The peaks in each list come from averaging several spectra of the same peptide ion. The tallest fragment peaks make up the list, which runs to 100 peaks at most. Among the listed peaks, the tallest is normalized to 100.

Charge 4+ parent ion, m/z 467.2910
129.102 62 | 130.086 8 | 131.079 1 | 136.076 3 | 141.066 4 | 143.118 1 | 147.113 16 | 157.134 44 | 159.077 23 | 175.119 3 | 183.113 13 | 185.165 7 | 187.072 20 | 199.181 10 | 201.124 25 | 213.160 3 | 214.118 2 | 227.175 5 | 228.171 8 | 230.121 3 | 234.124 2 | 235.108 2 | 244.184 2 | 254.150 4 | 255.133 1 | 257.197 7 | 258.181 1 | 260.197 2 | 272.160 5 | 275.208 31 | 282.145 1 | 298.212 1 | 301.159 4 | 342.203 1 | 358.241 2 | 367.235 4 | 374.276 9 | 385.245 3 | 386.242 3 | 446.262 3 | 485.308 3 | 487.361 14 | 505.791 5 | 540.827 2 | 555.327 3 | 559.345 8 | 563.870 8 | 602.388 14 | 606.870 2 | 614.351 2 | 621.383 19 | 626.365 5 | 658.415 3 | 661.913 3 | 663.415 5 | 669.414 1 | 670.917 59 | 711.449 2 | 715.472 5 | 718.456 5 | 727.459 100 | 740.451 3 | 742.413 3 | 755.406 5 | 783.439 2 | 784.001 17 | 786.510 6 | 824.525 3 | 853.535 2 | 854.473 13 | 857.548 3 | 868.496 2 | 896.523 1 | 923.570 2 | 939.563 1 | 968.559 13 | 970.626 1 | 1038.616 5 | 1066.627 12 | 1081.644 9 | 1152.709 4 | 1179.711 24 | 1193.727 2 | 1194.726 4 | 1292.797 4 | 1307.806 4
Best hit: IDAILVDRLAALDLVKK
Confidence: confident
PTMs: none | Intensity explained: 67% | Cleavages seen: 14 of 16
Assigned peaks: y(1)-18 at 129.10; y(1)-17 at 130.09; y(1) at 147.11; internal DA-28 at 159.08; internal LV-28 at 185.17; internal DA at 187.07; internal IL-28 at 199.18; a(2) at 201.12; internal LV at 213.16; internal IL at 227.18; internal VK at 228.17; y(4)^2 at 244.18; y(2)-18 at 257.20; y(2)-17 at 258.18; a(3) at 272.16; y(2) at 275.21; b(3)-18 at 282.15; internal AIL at 298.21; internal LDL at 342.20; y(6)^2 at 358.24; y(3) at 374.28; y(7)-17^2 at 385.25; y(13)^3 at 485.31; y(4) at 487.36; b(10)^2 at 540.83; y(10)^2 at 563.87; y(5) at 602.39; y(11)^2 at 621.38; y(12)-18^2 at 661.91; y(12)^2 at 670.92; y(6) at 715.47; y(13)-18^2 at 718.46; y(13)^2 at 727.46; y(14)^2 at 784.00; y(7) at 786.51; y(8) at 857.55; b(8) at 896.52; y(9) at 970.63

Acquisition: The sample was taken from Escherichia coli. Fragmentation mode: HCD.